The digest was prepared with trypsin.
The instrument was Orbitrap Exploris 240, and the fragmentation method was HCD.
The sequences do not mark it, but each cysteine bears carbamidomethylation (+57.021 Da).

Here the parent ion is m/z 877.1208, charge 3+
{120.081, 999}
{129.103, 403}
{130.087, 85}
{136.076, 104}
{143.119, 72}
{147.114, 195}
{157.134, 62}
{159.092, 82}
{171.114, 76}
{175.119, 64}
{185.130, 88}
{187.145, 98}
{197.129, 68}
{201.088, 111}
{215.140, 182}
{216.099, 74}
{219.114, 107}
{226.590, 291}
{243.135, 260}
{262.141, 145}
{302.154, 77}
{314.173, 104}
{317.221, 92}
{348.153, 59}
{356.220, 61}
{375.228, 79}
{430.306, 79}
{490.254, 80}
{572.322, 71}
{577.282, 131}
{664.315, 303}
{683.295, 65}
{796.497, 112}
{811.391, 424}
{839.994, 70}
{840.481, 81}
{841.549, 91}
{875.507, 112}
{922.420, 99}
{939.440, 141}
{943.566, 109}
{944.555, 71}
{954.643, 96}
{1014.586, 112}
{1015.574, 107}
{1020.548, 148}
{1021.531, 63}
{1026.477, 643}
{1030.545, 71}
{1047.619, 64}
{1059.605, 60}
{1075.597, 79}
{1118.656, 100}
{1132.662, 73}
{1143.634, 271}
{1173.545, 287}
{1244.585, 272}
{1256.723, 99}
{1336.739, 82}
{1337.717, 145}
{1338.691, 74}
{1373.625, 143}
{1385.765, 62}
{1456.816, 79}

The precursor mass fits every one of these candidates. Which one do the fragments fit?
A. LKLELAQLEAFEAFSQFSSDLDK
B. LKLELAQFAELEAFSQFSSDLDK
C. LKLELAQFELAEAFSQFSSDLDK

Answer: B
b and y ions matched in the spectrum: 16 for A, 20 for B and 17 for C.

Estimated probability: 99%
Assigned peaks:
* 147.114 = y1
* 262.141 = y2
* 375.228 = y3
* 490.254 = y4
* 577.282 = y5
* 664.315 = y6
* 811.391 = y7
* 939.440 = y8
* 1026.477 = y9
* 1173.545 = y10
* 1244.585 = y11
* 1373.625 = y12
* 796.497 = b7
* 943.566 = b8
* 1014.586 = b9
* 1143.634 = b10
* 572.322 = b10++
* 1256.723 = b11
* 1385.765 = b12
* 1456.816 = b13
* 129.103 = y1-H2O
* 130.087 = y1-NH3
* 922.420 = y8-NH3
* 157.134 = internal LA-CO
* 185.130 = internal LA
* 201.088 = internal AE
* 215.140 = internal LE-CO
* 216.099 = internal SQ
* 219.114 = internal FA
* 243.135 = internal LE
* 314.173 = internal ELA
* 356.220 = internal LEL
* 120.081 = imm F